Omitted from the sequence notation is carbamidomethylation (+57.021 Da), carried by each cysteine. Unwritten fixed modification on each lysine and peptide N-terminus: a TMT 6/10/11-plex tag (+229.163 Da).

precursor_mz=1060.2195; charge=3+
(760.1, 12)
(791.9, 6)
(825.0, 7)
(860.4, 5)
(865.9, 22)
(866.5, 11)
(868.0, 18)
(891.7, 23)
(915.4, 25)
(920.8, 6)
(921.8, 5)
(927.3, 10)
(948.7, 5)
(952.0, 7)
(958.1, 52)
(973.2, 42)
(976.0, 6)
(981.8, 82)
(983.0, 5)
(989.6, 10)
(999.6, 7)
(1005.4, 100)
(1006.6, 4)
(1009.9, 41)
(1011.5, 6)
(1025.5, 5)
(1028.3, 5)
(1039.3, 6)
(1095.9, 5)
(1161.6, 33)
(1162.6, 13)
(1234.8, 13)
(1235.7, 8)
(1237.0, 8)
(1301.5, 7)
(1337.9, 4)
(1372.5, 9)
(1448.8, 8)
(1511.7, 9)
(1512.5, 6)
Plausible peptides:
  ICEVEEGDKPDVDKAVEAAQAAF (strong, 90%)
Modified residues: only the fixed ones
Chemical formula: C130[13C]12H227N30[15N]3O46S
Theoretical neutral mass: 3177.6472 Da
Precursor mass error: -3.3 ppm
Matched intensity: 81%
Cleavages seen: 12 of 22
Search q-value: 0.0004
Specificity: one end was not made by the enzyme
Fragment assignments:
y10: 1234.8
y12: 1448.8
y15++: 1009.9
y17++: 1095.9
b6: 989.6
b8: 1161.6
b9++: 760.1
b11++: 865.9
b13++: 973.2
b16++: 1237.0
b17++: 1301.5
b17+++: 868.0
b18+++: 891.7
b19++: 1372.5
b20+++: 958.1
b21+++: 981.8
b22+++: 1005.4
b12++ or b19+++: 915.4
b8 iso1: 1162.6
y10 iso1: 1235.7

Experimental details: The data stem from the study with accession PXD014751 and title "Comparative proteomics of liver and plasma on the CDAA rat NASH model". Sample organism: Rattus norvegicus. Sample details: strain: Han Wistar (RjHan:WI); time: 12 weeks on diet; diet: CDAA and CSAA animals mixed in one TMT plex. The proteins had been digested by trypsin. Run on Orbitrap Fusion Lumos, fragmented with CID. Low-resolution MS/MS; allow 0.5 m/z on fragment masses.